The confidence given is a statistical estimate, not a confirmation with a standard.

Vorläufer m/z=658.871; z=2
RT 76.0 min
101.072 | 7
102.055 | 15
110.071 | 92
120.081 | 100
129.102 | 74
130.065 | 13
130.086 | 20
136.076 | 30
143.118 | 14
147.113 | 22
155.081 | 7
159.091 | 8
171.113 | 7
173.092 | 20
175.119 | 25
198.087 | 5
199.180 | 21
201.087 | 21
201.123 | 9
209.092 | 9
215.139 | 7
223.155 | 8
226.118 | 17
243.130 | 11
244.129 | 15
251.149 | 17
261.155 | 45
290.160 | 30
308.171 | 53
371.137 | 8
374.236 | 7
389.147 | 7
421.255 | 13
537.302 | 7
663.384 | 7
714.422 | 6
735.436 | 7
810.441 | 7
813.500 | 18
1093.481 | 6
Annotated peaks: 147.113 (y1), 261.155 (y2), 171.113 (b2), 308.171 (b3), 421.255 (b4), 663.384 (b6), 810.441 (b7), 129.102 (y1-H2O), 130.086 (y1-NH3), 244.129 (y2-NH3), 290.160 (b3-H2O), 143.118 (a2), 223.155 (int(LH-CO)), 251.149 (int(LH)), 102.055 (immonium E), 110.071 (immonium H), 120.081 (immonium F)
Putative peptide: GLHLLEFFVNK 99%
Mods: none
Matched intensity: 66%
Cleavages seen: 7 of 10
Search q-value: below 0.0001
Observed mass: 1315.727 Da

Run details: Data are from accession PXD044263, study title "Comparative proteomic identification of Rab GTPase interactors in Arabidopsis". The sample was sourced from Arabidopsis thaliana. Sample details: strain: Col-0; material: roots; treatment: naphthyl acetic acid; dose: 5 µM; time: 3 days after treatment (17 days growth); medium: 0.3x Murashige and Skoog, 1% sucrose, liquid; extract: anti-GFP co-immunoprecipitation of crosslinked microsomes. Digestion enzyme: trypsin. Spectra from Q Exactive.